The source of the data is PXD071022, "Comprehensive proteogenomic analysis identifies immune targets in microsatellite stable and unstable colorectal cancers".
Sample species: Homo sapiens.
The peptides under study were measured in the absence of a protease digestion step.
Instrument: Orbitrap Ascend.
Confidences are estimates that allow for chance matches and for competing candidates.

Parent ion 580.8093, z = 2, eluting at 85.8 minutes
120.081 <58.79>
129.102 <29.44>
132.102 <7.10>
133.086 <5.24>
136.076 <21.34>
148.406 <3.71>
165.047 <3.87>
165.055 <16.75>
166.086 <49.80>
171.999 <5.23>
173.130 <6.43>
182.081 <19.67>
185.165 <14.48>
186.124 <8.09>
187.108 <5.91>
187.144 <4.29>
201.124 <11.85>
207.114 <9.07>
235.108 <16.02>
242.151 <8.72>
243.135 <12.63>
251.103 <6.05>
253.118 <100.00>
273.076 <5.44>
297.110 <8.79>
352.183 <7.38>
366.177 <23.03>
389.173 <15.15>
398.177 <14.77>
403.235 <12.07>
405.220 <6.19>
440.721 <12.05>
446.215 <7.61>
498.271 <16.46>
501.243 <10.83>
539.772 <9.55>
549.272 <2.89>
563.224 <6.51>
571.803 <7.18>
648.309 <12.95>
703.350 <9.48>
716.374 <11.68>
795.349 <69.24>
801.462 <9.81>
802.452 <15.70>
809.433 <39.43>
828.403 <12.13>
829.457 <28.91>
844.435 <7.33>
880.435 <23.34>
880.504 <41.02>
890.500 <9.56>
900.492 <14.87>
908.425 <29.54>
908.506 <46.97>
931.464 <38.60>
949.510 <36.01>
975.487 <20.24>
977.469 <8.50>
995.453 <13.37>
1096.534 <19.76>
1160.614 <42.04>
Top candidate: GKSKGFGFVSF
Probability: 98%
Error: +1.3 ppm
Share of listed intensity explained: 42%
Bonds covered: 5 of 10
Peak labels:
120.081 <58.79> = Imm-F
129.102 <29.44> = unassigned
132.102 <7.10> = unassigned
133.086 <5.24> = unassigned
136.076 <21.34> = unassigned
148.406 <3.71> = unassigned
165.047 <3.87> = unassigned
165.055 <16.75> = unassigned
166.086 <49.80> = y1+
171.999 <5.23> = unassigned
173.130 <6.43> = unassigned
182.081 <19.67> = unassigned
185.165 <14.48> = unassigned
186.124 <8.09> = b2+
187.108 <5.91> = unassigned
187.144 <4.29> = unassigned
201.124 <11.85> = unassigned
207.114 <9.07> = unassigned
235.108 <16.02> = y2-H2O+
242.151 <8.72> = unassigned
243.135 <12.63> = unassigned
251.103 <6.05> = unassigned
253.118 <100.00> = y2+
273.076 <5.44> = unassigned
297.110 <8.79> = unassigned
352.183 <7.38> = y3+
366.177 <23.03> = unassigned
389.173 <15.15> = unassigned
398.177 <14.77> = unassigned
403.235 <12.07> = unassigned
405.220 <6.19> = b8++
440.721 <12.05> = unassigned
446.215 <7.61> = unassigned
498.271 <16.46> = b10++
501.243 <10.83> = unassigned
539.772 <9.55> = unassigned
549.272 <2.89> = unassigned
563.224 <6.51> = unassigned
571.803 <7.18> = prec-H2O++
648.309 <12.95> = unassigned
703.350 <9.48> = y6+
716.374 <11.68> = unassigned
795.349 <69.24> = unassigned
801.462 <9.81> = unassigned
802.452 <15.70> = unassigned
809.433 <39.43> = b8+
828.403 <12.13> = unassigned
829.457 <28.91> = unassigned
844.435 <7.33> = unassigned
880.435 <23.34> = unassigned
880.504 <41.02> = a9+
890.500 <9.56> = b9-H2O+
900.492 <14.87> = unassigned
908.425 <29.54> = unassigned
908.506 <46.97> = b9+
931.464 <38.60> = unassigned
949.510 <36.01> = unassigned
975.487 <20.24> = y9+
977.469 <8.50> = unassigned
995.453 <13.37> = unassigned
1096.534 <19.76> = unassigned
1160.614 <42.04> = prec+